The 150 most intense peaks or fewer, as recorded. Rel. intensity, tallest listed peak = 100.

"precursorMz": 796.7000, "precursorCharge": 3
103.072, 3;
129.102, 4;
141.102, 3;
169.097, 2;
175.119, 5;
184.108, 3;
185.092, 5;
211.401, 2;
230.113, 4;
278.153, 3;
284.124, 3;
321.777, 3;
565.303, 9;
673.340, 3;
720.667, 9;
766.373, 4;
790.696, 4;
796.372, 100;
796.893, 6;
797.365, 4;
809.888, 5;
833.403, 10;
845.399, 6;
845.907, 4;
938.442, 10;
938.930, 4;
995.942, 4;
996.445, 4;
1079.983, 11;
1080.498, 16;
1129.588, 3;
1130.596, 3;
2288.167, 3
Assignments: 175.12 is y1, 833.40 is y8, 1129.59 is y11, 565.30 is y11^2+, 673.34 is y13^2+, 766.37 is y15^2+, 809.89 is y16^2+, 845.40 is y17^2+, 938.44 is y19^2+, 995.94 is y20^2+, 1079.98 is y22^2+, 230.11 is b2, 790.70 is p-H2O^3+, 141.10 is internal-PA-CO, 169.10 is internal-PA, 284.12 is internal-PAD, 845.91 is y17^2+ isotope, 996.45 is y20^2+ isotope, 1130.60 is y11 isotope
Call: QTPADGEASGESEPAKGSEEAKGR
P(correct): 90%
PTMs: none
Calculated monoisotopic mass: 2387.0837 Da
Mass error: -2.3 ppm
Intensity explained: 37%
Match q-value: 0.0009
Source protein: Solute carrier family 12 member 2 (SLC12A2, P55011)
Order not shown by the fragments: Q1-T2, P3-A4, G6-E7, G10-E11, S12-E13, P14-K16, G17-G23

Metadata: The specimen is from Homo sapiens. Experimental condition: run type: fraction series; material: kidney cortex biopsy, pooled; fraction: gel slice 06. Proteolysis: trypsin. MS used: Q Exactive HF.